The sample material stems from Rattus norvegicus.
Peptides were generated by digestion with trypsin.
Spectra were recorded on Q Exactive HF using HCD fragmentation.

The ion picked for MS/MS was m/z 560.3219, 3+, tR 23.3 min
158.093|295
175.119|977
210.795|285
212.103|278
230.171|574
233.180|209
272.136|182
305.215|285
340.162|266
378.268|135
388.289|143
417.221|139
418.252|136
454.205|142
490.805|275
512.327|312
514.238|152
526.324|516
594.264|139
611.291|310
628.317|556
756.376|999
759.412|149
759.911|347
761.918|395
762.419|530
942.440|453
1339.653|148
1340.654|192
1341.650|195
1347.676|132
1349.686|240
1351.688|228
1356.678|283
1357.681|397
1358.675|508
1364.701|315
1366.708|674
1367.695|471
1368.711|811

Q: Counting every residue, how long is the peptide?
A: 10 amino acid residues.

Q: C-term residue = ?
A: R (arginine).

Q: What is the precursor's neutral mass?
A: It is 1677.944 Da, since (m/z − 1.00728) × 3 gives that value.

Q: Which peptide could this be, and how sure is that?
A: {"(+304.21)-K(+304.21)GEGAPNQNR": "almost certain"}

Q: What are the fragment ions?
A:
y1-NH3	158.093
y1	175.119
y2-NH3	272.136
tag ion	305.215
int PNQ	340.162
y3	417.221
int PNQN	454.205
b4++	490.805
y4-NH3	514.238
b5++	526.324
y5-NH3	611.291
y5	628.317
y7	756.376
y9	942.440

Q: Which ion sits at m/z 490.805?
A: For m/z 490.805, the assignment is b4++: the first 4 residues (KGEG), charge 2+.

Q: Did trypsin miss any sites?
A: n = 1; after K1.

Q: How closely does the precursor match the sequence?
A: By calculation the m/z is 560.3209, which means an error of +1.8 ppm.

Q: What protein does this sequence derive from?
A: Ribosome-binding protein 1 (Rrbp1, F1M853), residues 581 to 590.